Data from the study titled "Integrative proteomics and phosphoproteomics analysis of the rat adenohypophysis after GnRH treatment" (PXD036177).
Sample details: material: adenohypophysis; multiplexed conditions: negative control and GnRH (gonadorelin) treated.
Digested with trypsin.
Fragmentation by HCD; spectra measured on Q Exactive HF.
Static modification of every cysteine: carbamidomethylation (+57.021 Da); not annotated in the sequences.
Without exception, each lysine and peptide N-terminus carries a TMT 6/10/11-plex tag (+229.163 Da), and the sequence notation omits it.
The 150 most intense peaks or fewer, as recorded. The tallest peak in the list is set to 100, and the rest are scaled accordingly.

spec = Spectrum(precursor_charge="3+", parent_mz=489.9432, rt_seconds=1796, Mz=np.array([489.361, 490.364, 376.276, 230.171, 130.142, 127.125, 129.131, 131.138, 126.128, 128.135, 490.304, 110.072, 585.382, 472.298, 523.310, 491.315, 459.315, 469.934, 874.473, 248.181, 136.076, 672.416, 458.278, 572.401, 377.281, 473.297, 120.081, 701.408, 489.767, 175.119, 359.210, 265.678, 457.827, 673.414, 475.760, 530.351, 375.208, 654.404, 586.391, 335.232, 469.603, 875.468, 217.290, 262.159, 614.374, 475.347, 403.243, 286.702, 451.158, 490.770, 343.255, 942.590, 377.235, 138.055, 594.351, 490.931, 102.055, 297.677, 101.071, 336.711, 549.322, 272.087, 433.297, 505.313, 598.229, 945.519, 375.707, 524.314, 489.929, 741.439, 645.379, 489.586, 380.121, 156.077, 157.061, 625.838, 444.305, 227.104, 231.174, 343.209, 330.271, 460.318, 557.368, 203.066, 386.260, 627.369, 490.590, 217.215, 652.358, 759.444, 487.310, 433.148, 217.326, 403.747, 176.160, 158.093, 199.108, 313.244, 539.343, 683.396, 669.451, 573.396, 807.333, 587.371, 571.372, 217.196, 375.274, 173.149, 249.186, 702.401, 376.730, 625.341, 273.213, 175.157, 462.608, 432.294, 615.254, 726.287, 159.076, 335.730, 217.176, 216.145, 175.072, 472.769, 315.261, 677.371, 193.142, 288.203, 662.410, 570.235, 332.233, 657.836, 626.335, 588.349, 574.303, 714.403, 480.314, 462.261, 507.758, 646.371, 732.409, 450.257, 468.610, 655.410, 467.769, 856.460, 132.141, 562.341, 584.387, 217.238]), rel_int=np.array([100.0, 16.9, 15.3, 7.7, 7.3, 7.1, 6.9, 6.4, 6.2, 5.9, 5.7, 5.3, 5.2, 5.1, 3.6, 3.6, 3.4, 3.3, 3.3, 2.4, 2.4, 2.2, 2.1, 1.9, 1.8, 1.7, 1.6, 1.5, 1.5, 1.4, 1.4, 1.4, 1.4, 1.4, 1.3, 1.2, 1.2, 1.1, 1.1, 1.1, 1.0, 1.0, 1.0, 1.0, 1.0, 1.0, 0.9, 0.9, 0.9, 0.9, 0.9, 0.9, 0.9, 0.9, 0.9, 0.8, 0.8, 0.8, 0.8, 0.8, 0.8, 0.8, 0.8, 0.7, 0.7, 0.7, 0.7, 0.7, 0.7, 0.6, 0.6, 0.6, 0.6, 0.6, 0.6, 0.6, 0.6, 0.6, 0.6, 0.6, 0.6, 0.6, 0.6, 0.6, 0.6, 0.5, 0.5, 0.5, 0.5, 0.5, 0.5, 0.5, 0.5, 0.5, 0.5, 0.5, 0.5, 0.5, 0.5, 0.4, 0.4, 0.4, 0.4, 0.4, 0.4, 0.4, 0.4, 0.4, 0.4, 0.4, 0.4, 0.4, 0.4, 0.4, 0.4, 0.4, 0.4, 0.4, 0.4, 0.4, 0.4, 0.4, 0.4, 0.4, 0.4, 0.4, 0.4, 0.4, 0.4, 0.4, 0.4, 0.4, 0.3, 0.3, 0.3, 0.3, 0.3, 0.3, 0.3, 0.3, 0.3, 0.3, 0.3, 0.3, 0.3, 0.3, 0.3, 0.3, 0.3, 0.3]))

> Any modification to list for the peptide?
Yes. What should be reported: oxidation on M8.

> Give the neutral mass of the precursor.
1466.808 Da, found by subtracting 1.00728 from the m/z and multiplying the difference by 3.

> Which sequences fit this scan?
ELLSSDAM(+15.99)K 0.99

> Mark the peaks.
376.276 y1; 230.171 cleaved tag; 130.142 tag reporter; 127.125 tag reporter; 129.131 tag reporter; 131.138 tag reporter; 126.128 tag reporter; 128.135 tag reporter; 585.382 b3; 472.298 b2; 523.310 y2; 459.315 y2-CH4SO; 874.473 b6; 672.416 b4; 377.281 y1 iso1; 473.297 b2 iso1; 359.210 b1; 265.678 y3-CH4SO^2; 673.414 b4 iso1; 530.351 y3-CH4SO; 654.404 b4-H2O; 586.391 b3 iso1; 262.159 y2^2; 594.351 y3; 102.055 E immonium; 297.677 y3^2; 945.519 b7; 524.314 y2 iso1; 741.439 b5-H2O; 645.379 y4-CH4SO; 444.305 a2; 231.174 cleaved tag iso1; 460.318 y2-CH4SO iso1; 759.444 b5; 732.409 y5-CH4SO; 468.610 precursor-CH4SO^3; 655.410 b4-H2O iso1; 856.460 b6-H2O; 132.141 tag reporter iso1

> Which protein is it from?
Inositol polyphosphate-5-phosphatase A (Inpp5a, D3ZZX1), residues 74 to 82.

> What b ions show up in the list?
b1, b2, b3, b4, b5, b6 and b7.